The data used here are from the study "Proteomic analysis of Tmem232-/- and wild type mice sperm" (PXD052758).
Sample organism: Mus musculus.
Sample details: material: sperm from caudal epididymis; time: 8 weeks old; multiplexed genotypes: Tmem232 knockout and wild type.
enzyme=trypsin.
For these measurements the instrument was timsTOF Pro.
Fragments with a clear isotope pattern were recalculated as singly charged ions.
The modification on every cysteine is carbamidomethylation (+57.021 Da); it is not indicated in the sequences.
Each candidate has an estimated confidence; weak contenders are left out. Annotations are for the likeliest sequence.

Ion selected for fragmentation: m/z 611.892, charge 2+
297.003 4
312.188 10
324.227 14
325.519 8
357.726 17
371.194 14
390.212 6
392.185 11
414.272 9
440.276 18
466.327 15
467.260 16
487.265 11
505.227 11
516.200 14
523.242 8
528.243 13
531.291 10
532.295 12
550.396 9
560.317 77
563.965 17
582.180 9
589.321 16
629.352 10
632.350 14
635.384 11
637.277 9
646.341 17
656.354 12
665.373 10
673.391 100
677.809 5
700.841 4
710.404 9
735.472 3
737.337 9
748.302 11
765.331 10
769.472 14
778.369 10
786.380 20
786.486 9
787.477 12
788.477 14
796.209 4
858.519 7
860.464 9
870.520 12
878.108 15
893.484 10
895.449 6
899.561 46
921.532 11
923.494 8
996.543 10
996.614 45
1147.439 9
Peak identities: {"390.212": "y4", "560.317": "y6 +GL", "673.391": "y7 +L", "786.486": "y8 +L", "899.561": "y9 +L", "996.614": "y10 +P", "324.227": "b3 +LLP", "550.396": "b5 +LL", "769.472": "y8-NH3"}
Sequence: LLPLLLGLASGR
Confidence in the match: high, 99%
Competing matches: none close
Calculated monoisotopic mass: 1221.7809 Da
Backbone bonds with an ion: 6 of 11
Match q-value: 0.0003
From protein: AP-5 complex subunit beta-1 (Ap5b1, Q3TAP4)
Precursor neutral mass: 1221.769 Da
Residues whose order the peaks leave open: G7-L8, A9-R12